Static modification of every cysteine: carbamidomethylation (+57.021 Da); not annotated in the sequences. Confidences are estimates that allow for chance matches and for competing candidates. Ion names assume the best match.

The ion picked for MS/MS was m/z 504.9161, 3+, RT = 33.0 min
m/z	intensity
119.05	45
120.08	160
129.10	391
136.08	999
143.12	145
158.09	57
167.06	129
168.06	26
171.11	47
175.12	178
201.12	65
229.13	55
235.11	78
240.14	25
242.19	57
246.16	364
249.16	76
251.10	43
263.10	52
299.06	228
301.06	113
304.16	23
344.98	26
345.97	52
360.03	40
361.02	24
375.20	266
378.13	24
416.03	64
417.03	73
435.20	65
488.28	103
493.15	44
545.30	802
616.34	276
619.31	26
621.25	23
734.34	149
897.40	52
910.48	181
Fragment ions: immonium F 120.08, immonium Y 136.08, int(GL-CO) 143.12, y1-NH3 158.09, int(GL) 171.11, y1 175.12, y2-NH3 229.13, int(YA) 235.11, b2 242.19, y2 246.16, int(DF) 263.10, y3 375.20, int(DFD) 378.13, y4 488.28, int(DFDD) 493.15, y5 545.30, y6 616.34, b5 619.31, b6 734.34, b7 897.40
Hits:
#1 LKDFDDYAGLEAR 98%
Elemental formula: C67H101N17O23
Monoisotopic mass: 1511.7256 Da
Precursor mass error: +0.6 ppm
Cleavages seen: 9 of 12
Protein's organism: Caulobacter vibrioides
Measured neutral mass: 1511.726 Da
Order not fixed by the main ion series: L1-K2, D3-D5

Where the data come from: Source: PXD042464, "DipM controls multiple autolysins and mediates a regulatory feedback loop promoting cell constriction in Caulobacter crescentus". Taxonomy: Caulobacter vibrioides. Sample details: strain: NA1000 derivative; material: cells; extract: anti-FLAG co-immunoprecipitation after formaldehyde crosslinking. The sample was digested using trypsin. Instrument: Q Exactive Plus, HCD.